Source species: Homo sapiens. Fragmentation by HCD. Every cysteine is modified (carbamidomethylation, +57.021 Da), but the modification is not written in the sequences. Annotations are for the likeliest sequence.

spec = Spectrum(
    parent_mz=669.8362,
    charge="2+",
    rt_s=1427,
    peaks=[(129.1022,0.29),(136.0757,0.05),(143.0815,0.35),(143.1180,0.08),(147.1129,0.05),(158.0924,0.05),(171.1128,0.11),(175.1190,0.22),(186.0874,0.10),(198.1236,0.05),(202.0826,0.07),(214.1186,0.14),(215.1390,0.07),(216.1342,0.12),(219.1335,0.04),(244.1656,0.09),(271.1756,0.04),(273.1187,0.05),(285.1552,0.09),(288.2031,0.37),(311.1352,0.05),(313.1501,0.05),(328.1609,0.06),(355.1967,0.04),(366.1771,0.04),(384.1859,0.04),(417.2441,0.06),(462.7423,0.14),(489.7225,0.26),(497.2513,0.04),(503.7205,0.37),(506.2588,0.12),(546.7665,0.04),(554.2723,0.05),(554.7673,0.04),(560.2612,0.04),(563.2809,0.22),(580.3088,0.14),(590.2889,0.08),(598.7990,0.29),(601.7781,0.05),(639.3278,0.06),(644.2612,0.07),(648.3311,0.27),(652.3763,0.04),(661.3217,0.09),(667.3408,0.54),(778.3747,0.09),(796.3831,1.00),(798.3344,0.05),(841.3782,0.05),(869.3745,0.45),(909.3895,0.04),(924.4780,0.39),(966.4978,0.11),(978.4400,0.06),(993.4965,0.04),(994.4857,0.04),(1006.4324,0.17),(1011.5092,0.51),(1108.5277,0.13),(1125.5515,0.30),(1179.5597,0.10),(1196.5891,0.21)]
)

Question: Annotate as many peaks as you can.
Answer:
y1	175.12
y2	288.20
y3	417.24
y4	580.31
y5	667.34
y6	796.38
y7	924.48
y7^2	462.74
y8	1011.51
y8^2	506.26
y9	1125.55
y9^2	563.28
y10	1196.59
y10^2	598.80
b1	143.08
b2	214.12
b3	328.16
y1-NH3	158.09
y2-NH3	271.18
y6-H2O	778.37
y8-H2O	993.50
y8-NH3	994.49
y8-H2O^2	497.25
y9-NH3	1108.53
y9-H2O^2	554.27
y9-NH3^2	554.77
y10-NH3	1179.56
y10-NH3^2	590.29
b3-NH3	311.14
parent-NH3^2	661.32
int(AN)	186.09
int(SK-H2O)	198.12
int(NS)	202.08
int(SK)	216.13
int(ANS)	273.12
imm. Y	136.08

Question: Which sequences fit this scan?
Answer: (carb)-VANSKESYELR (prob. 0.99)